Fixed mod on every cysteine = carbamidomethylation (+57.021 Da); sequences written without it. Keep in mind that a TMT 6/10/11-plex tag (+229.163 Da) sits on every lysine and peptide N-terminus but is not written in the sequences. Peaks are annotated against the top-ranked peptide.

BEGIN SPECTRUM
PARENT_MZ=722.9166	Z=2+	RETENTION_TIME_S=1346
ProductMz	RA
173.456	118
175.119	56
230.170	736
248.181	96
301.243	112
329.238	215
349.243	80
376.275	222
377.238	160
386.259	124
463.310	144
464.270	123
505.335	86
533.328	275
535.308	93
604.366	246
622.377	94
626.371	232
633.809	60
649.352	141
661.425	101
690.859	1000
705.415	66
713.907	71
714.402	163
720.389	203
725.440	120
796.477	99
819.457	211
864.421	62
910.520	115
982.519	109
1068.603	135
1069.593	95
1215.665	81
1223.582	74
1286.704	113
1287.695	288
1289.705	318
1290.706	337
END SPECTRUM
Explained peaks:
mz,ion
376.28,y1 +K
463.31,y2 +S
626.37,y3 +Y
725.44,y4 +V
796.48,y5 +A
910.52,y6 +N
377.24,b1 +F
464.27,b2 +S
535.31,b3 +A
649.35,b4 +N
720.39,b5 +A
819.46,b6 +V
982.52,b7 +Y
349.24,a1
713.91,prec-H2O++
714.40,prec-NH3++
230.17,intact tag
Candidates:
  FSANAVYSK [firm, 99%]
Mods: only the fixed ones
Molecular formula: C61[13C]8H107N13[15N]2O18
Calculated mass: 1443.8128 Da
Precursor mass error: +4.1 ppm
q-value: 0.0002
Observed mass: 1443.819 Da
Residues the ladder does not order: none

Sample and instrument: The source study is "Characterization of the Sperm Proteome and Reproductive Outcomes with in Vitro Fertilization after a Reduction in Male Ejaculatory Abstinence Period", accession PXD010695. The sample derives from Homo sapiens. Sample details: material: sperm from semen; clinical group: normal. Protease: trypsin. The peptide ions were fragmented by HCD; the mass spectrometer was Orbitrap Fusion.